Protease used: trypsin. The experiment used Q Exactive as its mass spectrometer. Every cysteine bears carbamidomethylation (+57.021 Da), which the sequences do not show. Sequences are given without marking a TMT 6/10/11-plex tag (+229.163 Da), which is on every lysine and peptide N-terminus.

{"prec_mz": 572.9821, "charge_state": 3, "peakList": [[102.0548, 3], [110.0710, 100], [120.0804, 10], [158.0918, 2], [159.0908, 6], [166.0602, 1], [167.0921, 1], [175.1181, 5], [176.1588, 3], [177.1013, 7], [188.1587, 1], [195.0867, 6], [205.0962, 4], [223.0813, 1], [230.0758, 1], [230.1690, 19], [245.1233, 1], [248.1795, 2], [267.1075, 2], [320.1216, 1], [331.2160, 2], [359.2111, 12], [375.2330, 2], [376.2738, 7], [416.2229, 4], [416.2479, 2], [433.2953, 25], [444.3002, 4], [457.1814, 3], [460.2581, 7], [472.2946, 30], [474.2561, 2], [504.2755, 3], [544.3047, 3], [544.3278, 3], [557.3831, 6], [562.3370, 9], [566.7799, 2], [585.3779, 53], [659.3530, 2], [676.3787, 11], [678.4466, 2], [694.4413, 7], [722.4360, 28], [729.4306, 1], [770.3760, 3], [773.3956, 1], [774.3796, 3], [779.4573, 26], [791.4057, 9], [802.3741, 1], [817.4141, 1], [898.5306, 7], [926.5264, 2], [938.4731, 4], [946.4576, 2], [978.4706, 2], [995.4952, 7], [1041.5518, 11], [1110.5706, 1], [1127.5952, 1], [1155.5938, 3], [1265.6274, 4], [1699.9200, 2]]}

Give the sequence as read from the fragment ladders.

Precursor: m/z 572.9821; charge: 3+; neutral mass: 1715.924 Da.

y ions: C-terminus first, starting mass water plus a proton (19.018):
y1 376.2738: +357.2560 = K(+229.16)
y2 433.2953: +57.0215 = G
y3 562.3370: +129.0417 = E
y4 676.3787: +114.0417 = N
y5 791.4057: +115.0270 = D
y6 938.4731: +147.0674 = F
y7 995.4952: +57.0221 = G
Going from the last y ion to the whole peptide (MH+): 721.44 = residues left unassigned

With a proton (1.007) as the starting point, the b ladder from the N-terminus reads:
b1 359.2111: +358.2038 = E with the terminal +229.16
b2 472.2946: +113.0835 = L/I
b3 585.3779: +113.0833 = L/I
b4 722.4360: +137.0581 = H
b5 779.4573: +57.0213 = G
b6 926.5264: +147.0691 = F
b7 1041.5518: +115.0254 = D
b8 1155.5938: +114.0420 = N
The whole peptide (MH+ - H2O) lies 543.33 above the last b ion, matching a gap that may be K(+229.16) + W (this step gives no order)

The match is ELIHGFDNEGK (calculated mass 1715.925 Da). The mass differences alone cannot distinguish L from I.

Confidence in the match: secure
Assigned peaks:
- 102.05: imm E
- 110.07: imm H
- 120.08: imm F
- 167.09: int HG-CO
- 177.10: int GF-CO
- 195.09: int HG
- 205.10: int GF
- 230.08: int DN
- 230.17: intact tag
- 320.12: int GFD
- 331.22: a(1)
- 359.21: b(1)
- 376.27: y(1)
- 433.30: y(2)
- 444.30: a(2)
- 457.18: int HGFD
- 472.29: b(2)
- 544.33: y(3)-H2O
- 557.38: a(3)
- 562.34: y(3)
- 566.78: y(8)²⁺
- 585.38: b(3)
- 659.35: y(4)-NH3
- 676.38: y(4)
- 694.44: a(4)
- 722.44: b(4)
- 773.40: y(5)-H2O
- 774.38: y(5)-NH3
- 779.46: b(5)
- 791.41: y(5)
- 898.53: a(6)
- 926.53: b(6)
- 938.47: y(6)
- 978.47: y(7)-NH3
- 995.50: y(7)
- 1041.55: b(7)
- 1127.60: a(8)
- 1155.59: b(8)